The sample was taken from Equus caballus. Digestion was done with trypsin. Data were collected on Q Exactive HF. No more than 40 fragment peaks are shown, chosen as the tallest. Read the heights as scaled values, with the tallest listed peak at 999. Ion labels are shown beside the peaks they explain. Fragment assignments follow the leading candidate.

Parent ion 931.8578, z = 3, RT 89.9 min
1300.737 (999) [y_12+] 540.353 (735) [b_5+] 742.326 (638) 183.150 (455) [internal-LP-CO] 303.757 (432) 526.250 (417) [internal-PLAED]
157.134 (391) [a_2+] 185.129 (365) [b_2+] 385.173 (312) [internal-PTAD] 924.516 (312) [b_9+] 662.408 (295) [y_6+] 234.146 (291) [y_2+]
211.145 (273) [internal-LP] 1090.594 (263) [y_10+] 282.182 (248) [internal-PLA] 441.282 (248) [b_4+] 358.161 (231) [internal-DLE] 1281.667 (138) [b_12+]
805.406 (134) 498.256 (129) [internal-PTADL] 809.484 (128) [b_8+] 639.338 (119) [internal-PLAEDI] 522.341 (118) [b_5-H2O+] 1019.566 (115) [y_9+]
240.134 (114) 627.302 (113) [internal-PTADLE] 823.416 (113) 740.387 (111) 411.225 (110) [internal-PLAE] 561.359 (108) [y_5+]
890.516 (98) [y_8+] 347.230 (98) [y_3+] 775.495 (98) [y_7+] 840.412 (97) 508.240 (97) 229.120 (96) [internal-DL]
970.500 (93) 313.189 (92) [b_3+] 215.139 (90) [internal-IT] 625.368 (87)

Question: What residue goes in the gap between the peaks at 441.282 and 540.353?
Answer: Gap of 99.071 observed, consistent with residue mass 99.068 for valine (V).

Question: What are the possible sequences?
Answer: LAQKVPTADLEDVLPLAEDITTILSK (0.99)